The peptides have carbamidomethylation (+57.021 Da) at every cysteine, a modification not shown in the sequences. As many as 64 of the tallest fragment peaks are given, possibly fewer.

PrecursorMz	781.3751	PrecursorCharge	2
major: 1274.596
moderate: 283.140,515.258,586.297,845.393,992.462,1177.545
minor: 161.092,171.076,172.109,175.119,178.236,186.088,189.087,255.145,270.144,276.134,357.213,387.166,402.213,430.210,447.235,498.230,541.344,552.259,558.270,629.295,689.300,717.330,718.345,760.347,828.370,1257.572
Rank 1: STVPGQFQMAPGGER [99%]
Modifications: none
Molecular formula: C66H104N20O22S
Intensity explained: 91%
Backbone bonds with an ion: 9 of 14
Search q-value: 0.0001
Protein match: Uncharacterized protein LOC113492280 (LOC113492280, A0A7E5VB63)
Protein's organism: Trichoplusia ni
Measured neutral mass: 1560.736 Da
Ion assignments: 161.092 = a2; 171.076 = b2-H2O; 175.119 = y1; 186.088 = GQ internal; 189.087 = b2; 270.144 = b3-H2O; 276.134 = QF internal; 283.140 = PGQ internal; 430.210 = PGQF internal; 498.230 = y5-NH3; 515.258 = y5; 558.270 = PGQFQ internal; 586.297 = y6; 629.295 = y12-NH3²⁺; 717.330 = y7; 828.370 = y8-NH3; 845.393 = y8; 992.462 = y9; 1177.545 = y11; 1257.572 = y12-NH3; 1274.596 = y12

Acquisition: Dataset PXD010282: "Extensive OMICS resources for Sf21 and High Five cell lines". Species in the dataset: Spodoptera frugiperda and Trichoplusia ni. Experimental condition: strain: High Five; material: cells; extract: tryptic peptides, high pH reversed-phase prefractionated; method: MaxQuant Andromeda peak list, HCD FTMS. Digestion: trypsin. Charge deconvolution was applied to those fragments whose charge was readable.